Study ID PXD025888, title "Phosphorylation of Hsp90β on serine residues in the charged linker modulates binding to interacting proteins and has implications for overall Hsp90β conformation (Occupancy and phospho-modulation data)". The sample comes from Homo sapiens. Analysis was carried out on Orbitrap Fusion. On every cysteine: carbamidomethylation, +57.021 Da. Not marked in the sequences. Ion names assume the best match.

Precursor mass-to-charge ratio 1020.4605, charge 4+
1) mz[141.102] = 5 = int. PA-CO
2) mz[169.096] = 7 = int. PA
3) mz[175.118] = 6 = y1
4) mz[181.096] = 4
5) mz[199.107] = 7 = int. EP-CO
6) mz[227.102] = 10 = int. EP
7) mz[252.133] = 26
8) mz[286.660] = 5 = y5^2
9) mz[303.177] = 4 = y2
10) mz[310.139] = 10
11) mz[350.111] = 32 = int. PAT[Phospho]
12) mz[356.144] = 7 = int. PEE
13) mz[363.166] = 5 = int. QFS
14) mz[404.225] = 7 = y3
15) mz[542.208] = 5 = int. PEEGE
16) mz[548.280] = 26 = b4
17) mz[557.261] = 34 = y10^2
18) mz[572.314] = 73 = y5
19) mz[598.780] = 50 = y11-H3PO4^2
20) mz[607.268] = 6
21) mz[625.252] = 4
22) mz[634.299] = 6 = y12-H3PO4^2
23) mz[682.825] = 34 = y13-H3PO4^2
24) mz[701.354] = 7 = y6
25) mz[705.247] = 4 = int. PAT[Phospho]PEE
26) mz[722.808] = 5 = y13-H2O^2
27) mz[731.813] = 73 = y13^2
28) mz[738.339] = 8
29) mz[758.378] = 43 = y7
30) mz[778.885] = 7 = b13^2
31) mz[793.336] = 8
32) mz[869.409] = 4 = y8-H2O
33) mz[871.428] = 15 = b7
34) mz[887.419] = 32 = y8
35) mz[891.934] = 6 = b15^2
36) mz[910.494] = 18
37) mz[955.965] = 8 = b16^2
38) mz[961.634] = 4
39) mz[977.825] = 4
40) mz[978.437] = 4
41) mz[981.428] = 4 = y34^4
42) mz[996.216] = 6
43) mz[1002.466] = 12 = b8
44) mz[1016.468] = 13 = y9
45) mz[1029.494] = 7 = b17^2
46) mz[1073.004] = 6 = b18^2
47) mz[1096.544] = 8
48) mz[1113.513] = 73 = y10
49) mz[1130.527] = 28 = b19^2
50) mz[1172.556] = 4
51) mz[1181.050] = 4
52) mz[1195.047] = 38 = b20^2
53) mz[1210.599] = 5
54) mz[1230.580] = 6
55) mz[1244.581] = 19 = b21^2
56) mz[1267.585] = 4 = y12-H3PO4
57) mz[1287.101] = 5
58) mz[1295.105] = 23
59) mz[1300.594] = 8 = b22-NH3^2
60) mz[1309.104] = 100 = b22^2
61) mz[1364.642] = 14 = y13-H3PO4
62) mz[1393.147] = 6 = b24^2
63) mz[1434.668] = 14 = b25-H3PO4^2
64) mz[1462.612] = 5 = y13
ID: RYVEPPEMIGPMRPEQFSDEVEPAT[Phospho]PEEGEPATQR
Estimated confidence: 0.99
Alternatives: nothing close
PTMs: phosphorylation on T25 | Chemical formula: C172H265N46O63PS2 | Mass error: +0.1 ppm | Share of listed intensity explained: 85% | Residues the ladder does not order: Y2-E4, P5-E7, I9-R13, P14-E15, P23-A24, P31-A32